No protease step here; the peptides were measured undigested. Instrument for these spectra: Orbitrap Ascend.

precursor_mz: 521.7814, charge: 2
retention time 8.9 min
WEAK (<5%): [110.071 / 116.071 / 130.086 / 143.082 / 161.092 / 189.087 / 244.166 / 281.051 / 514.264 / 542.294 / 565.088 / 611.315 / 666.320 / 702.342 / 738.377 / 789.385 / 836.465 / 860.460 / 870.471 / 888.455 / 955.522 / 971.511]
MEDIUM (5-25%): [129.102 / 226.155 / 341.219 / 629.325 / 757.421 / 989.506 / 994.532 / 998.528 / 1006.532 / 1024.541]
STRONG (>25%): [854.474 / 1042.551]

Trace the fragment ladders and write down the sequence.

The neutral mass is 1041.548 Da for the 2+ precursor at m/z 521.7814.

Starting from water plus a proton (19.018), the y series reads from the C-terminus:
y2 244.166: +225.148 = possibly K + P (order not shown)
y3 341.219: +97.053 = P
y5 542.294: +201.075 = possibly N + S (order not shown)
y6 629.325: +87.031 = S
y7 757.421: +128.096 = K
y8 854.474: +97.053 = P
y9 955.522: +101.048 = T
Last y ion to whole peptide (MH+): 87.03 = S

b series read N-terminus first; origin at a proton (1.007):
b2 189.087: +188.080 = possibly G + M, or S + T (order not shown)
b? 702.342: +513.255 = an unresolved gap
Delta (MH+ - H2O - last b): 322.20 = an unresolved gap

What the steps support is STPKS<gap 201.075>P<gap 225.148>; they leave the rest open.

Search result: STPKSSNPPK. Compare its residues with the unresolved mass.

SN weighs 201.075, for the gap of 201.075.
PK weighs 225.148, for the gap of 225.148.
Calculated mass 1041.545 Da; observed 1041.548 Da.

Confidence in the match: 0.99
Peak labels: 244.166 (y2) | 341.219 (y3) | 542.294 (y5) | 629.325 (y6) | 757.421 (y7) | 854.474 (y8) | 955.522 (y9) | 189.087 (b2) | 702.342 (b7) | 129.102 (y1-H2O) | 130.086 (y1-NH3) | 226.155 (y2-H2O) | 611.315 (y6-H2O) | 836.465 (y8-H2O) | 161.092 (a2) | 1042.551 (p) | 514.264 (internal PKSSN)